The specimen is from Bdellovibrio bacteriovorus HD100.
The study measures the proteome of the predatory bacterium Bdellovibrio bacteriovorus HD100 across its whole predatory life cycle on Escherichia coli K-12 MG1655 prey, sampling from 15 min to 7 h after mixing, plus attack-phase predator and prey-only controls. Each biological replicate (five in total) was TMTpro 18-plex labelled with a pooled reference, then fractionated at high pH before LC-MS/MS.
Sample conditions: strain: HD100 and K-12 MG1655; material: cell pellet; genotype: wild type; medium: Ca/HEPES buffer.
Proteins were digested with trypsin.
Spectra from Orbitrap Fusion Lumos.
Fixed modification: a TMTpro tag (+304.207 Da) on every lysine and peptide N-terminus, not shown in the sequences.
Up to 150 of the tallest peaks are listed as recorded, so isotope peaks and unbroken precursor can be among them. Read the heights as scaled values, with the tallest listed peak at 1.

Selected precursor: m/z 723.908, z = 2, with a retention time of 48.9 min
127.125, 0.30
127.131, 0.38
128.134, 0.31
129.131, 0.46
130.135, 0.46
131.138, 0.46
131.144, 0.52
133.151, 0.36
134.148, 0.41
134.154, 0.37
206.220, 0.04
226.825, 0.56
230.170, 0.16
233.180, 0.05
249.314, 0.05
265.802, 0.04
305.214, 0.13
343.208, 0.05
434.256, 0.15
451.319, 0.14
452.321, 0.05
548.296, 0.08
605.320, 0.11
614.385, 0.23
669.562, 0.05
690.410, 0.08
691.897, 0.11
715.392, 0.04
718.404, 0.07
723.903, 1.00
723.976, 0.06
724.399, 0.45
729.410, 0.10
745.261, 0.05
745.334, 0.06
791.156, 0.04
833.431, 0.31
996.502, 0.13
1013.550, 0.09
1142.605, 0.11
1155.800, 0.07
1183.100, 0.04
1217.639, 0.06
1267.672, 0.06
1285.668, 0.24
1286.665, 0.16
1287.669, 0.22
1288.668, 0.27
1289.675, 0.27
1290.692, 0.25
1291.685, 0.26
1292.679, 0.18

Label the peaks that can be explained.
m/z 451.319: y1
m/z 614.385: y2
m/z 729.410: y3
m/z 1013.550: y6
m/z 434.256: b1
m/z 548.296: b2
m/z 605.320: b3
m/z 718.404: b4
m/z 833.431: b5
m/z 996.502: b6
m/z 690.410: a4
m/z 715.392: p-NH3++
m/z 723.903: p++
m/z 305.214: whole tag
m/z 127.125: tag reporter
m/z 127.131: tag reporter
m/z 128.134: tag reporter
m/z 129.131: tag reporter
m/z 130.135: tag reporter
m/z 131.138: tag reporter
m/z 131.144: tag reporter
m/z 133.151: tag reporter
m/z 134.148: tag reporter
m/z 134.154: tag reporter
m/z 452.321: y1 isotope
m/z 724.399: p++ isotope

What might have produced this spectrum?
ENGIDYK (99%)

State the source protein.
NolG efflux transporter (AZI85_16485, A0A150WTN4), residues 747 to 753; it is shared, with other genes numbering 3.

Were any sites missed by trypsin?
None were missed.